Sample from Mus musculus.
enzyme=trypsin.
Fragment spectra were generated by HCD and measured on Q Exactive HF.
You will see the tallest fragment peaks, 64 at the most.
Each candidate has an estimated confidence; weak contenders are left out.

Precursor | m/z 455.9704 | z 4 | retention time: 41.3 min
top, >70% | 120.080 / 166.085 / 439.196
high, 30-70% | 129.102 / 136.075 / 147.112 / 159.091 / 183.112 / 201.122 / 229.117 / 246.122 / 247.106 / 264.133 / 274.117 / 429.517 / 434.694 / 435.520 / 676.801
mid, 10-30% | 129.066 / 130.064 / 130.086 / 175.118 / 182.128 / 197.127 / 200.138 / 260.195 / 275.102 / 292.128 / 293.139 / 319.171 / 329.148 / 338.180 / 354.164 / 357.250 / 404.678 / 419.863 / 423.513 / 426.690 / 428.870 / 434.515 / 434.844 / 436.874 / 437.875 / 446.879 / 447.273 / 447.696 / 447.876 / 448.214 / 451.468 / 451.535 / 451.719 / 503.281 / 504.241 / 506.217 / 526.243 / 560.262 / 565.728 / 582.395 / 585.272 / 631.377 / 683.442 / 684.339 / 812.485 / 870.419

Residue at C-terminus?
It is arginine (R).

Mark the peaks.
175.118 is y1; 319.171 is y3; 448.214 is y4; 585.272 is y5; 293.139 is y5^2; 684.339 is y6; 870.419 is y7; 504.241 is y8^2; 676.801 is y11^2; 451.535 is y11^3; 338.180 is b3-18; 560.262 is b9-18^2; 200.138 is a2; 451.468 is parent-18^4; 159.091 is W immonium; 451.719 is parent-18^4 13C

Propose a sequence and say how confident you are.
  QVQLSEEHWVHESGR - firm, 99%

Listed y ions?
y1, y3, y4, y5, y6, y7, y8 and y11.

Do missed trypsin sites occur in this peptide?
The peptide contains none.

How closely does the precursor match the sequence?
Theoretical m/z = 455.9723, thus error = -4.2 ppm.